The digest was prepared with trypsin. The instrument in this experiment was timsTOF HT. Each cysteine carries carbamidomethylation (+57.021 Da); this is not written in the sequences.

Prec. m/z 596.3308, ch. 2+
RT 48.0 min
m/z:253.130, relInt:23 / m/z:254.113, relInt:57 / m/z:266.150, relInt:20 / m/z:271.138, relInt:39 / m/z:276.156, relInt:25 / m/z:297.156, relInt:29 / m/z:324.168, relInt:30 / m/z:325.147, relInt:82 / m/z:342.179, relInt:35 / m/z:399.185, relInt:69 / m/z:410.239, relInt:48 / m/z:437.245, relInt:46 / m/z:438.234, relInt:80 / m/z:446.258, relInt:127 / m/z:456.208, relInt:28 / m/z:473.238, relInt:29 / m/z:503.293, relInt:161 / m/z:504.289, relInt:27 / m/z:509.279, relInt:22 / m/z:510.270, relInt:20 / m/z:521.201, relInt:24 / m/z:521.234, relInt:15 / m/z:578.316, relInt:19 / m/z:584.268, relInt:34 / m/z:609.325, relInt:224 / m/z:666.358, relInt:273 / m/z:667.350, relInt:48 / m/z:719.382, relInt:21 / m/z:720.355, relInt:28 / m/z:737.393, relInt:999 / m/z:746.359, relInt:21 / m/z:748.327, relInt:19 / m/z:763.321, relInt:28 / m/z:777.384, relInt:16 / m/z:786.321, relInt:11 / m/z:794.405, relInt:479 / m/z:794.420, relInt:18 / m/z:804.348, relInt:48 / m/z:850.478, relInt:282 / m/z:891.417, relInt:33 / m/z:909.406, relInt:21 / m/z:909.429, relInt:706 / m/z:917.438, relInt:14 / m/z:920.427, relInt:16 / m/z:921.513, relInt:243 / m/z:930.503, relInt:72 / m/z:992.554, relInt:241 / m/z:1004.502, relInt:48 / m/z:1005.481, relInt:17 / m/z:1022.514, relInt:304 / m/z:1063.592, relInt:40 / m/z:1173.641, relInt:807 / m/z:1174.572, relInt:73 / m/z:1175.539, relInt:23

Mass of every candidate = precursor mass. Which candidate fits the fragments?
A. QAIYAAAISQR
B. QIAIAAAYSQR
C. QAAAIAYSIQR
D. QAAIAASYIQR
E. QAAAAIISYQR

C
The b and y ions that match come to 3 for A, 1 for B, 9 for C, 6 for D and 7 for E.

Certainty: 0.99
Peak assignments: 737.393 (y6); 850.478 (y7); 666.358 (y5); 921.513 (y8); 992.554 (y9); 503.293 (y4); 325.147 (b4-NH3); 438.234 (b5-NH3); 254.113 (b3-NH3); 1063.592 (y10); 271.138 (b3); 342.179 (b4); 324.168 (b4-H2O); 253.130 (b3-H2O); 719.382 (y6-H2O)